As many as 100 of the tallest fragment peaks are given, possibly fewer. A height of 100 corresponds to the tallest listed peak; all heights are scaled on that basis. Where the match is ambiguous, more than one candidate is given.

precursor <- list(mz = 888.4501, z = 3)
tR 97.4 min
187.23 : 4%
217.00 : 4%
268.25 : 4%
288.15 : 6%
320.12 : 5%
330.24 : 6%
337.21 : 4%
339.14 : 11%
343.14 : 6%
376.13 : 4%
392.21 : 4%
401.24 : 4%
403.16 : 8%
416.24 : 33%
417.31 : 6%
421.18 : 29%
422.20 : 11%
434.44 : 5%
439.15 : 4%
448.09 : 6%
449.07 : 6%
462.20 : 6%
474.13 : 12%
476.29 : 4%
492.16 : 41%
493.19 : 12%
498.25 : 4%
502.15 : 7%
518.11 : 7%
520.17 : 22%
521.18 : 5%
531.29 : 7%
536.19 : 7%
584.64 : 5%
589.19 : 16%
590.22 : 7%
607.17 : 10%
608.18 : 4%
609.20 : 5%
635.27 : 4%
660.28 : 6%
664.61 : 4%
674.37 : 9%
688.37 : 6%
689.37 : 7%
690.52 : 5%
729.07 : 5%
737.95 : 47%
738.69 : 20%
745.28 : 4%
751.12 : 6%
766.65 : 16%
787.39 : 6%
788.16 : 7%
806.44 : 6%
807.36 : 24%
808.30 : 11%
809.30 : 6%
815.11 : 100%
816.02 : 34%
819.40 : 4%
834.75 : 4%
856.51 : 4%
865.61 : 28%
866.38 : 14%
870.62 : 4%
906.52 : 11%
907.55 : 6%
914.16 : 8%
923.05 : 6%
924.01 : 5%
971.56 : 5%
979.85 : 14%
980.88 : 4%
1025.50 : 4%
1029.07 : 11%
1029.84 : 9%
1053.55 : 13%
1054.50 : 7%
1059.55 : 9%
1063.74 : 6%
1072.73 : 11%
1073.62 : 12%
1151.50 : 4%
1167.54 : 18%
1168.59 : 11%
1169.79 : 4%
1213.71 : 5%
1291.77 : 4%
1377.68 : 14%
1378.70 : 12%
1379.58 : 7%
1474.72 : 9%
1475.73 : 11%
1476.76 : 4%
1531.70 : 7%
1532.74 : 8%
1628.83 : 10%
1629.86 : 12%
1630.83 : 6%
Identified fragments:
mz,ion
416.24,y3
531.29,y4
660.28,y5
807.36,y6
906.52,y7
1053.55,y8
1167.54,y9
1377.68,y11
1474.72,y12
737.95,y12++
1531.70,y13
766.65,y13++
1628.83,y14
815.11,y14++
865.61,y15++
923.05,y16++
979.85,y17++
1029.07,y18++
1072.73,y19++
320.12,b3
421.18,b4
520.17,b5
607.17,b6
819.40,b8
403.16,b4-H2O
502.15,b5-H2O
589.19,b6-H2O
492.16,a5 or y12+++
417.31,y3 isotope
422.20,b4 isotope
521.18,b5 isotope
590.22,b6-H2O isotope
608.18,b6 isotope
808.30,y6 isotope
907.55,y7 isotope
1054.50,y8 isotope
1168.59,y9 isotope
1378.70,y11 isotope
1532.74,y13 isotope
1629.86,y14 isotope
Candidate: APC(triox)TVSVLDTPGPPINFVFEDIRK
Conf.: 0.60
Other possibilities: another sequence or form, 0.40
Measured neutral mass: 2662.328 Da

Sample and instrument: The biological source of the sample is Homo sapiens. Recorded for this sample: material: skeletal muscle biopsy; clinical group: healthy (no neuromuscular disorder); extract: whole tissue protein lysate, tryptic digest. Enzyme: trypsin. MS/MS on Orbitrap Fusion Lumos, fragmentation by HCD. Low-resolution MS/MS; allow 0.5 m/z on fragment masses.